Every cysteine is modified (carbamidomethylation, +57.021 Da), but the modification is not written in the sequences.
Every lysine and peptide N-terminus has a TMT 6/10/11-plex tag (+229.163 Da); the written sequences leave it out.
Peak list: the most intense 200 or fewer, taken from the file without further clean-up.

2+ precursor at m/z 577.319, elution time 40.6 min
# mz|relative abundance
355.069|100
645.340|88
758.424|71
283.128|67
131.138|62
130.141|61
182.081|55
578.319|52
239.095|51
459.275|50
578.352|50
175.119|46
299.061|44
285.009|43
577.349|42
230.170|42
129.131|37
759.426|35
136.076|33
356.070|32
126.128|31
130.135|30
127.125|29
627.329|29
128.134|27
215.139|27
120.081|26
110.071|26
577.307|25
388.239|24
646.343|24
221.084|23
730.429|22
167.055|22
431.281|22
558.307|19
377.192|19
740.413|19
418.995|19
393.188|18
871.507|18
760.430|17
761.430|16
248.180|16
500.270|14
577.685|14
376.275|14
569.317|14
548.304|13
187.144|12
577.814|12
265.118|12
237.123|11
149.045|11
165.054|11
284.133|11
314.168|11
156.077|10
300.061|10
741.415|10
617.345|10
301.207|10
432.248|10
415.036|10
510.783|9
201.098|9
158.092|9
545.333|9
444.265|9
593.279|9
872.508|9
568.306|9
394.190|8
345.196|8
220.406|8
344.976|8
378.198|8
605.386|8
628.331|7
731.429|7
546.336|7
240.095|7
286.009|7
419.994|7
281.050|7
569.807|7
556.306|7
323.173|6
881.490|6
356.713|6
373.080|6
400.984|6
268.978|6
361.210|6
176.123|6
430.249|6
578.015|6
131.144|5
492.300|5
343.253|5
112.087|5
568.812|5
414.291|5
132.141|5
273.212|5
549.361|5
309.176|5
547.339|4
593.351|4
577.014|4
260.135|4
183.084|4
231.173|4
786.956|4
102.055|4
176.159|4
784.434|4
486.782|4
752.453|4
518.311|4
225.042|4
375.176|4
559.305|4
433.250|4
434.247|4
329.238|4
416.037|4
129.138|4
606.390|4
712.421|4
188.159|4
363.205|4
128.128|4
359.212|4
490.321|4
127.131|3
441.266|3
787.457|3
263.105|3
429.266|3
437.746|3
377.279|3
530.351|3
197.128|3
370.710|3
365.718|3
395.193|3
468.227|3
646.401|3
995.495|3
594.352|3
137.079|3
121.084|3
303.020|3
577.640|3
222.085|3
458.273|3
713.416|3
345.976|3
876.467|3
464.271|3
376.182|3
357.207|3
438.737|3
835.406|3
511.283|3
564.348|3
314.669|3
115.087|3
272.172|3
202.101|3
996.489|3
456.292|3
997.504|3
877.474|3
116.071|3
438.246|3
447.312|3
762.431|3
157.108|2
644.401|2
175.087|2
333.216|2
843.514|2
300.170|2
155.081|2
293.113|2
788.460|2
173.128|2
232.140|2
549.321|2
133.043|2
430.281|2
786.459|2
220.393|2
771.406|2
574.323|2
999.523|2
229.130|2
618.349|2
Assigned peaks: 182.081 is y1, 283.128 is y2, 345.196 is b1, 444.265 is b2, 558.307 is b3, 645.340 is b4, 758.424 is b5, 871.507 is b6, 265.118 is y2-H2O, 627.329 is b4-H2O, 740.413 is b5-H2O, 617.345 is a4, 730.429 is a5, 843.514 is a6, 136.076 is imm. Y, 230.170 is whole tag, 126.128 is reporter ion, 127.125 is reporter ion, 127.131 is reporter ion, 128.128 is reporter ion, 128.134 is reporter ion, 129.131 is reporter ion, 129.138 is reporter ion, 130.135 is reporter ion, 130.141 is reporter ion, 131.138 is reporter ion, 131.144 is reporter ion, 132.141 is reporter ion isotope, 137.079 is imm. Y isotope, 183.084 is y1 isotope, 231.173 is whole tag isotope, 284.133 is y2 isotope, 618.349 is a4 isotope, 628.331 is b4-H2O isotope, 646.343 is b4 isotope, 731.429 is a5 isotope, 741.415 is b5-H2O isotope, 759.426 is b5 isotope, 760.430 is b5 2nd isotope, 761.430 is b5 3rd isotope, 872.508 is b6 isotope
ID: DVNSIITY (99%)
PTMs: only the fixed ones
Formula: C49[13C]4H85N10[15N]O17
Calculated monoisotopic mass: 1152.6229 Da
Cleavages seen: 7 of 7
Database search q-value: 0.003
Source protein: Porin family protein (DQK91_12955, A0A6P1ZGC4)
Observed mass: 1152.623 Da
Peptide ends: one end was not made by the enzyme
Stretches of unproven order: none

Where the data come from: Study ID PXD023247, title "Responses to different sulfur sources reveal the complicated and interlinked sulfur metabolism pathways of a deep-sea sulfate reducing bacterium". organism=Oceanidesulfovibrio marinus. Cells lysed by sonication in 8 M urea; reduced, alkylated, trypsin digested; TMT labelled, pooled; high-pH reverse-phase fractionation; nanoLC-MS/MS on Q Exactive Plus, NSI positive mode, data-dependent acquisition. The sample: run type: fraction series; strain: CS1; material: cells. The digest was prepared with trypsin. For these measurements the instrument was Q Exactive Plus and fragmentation was done by HCD.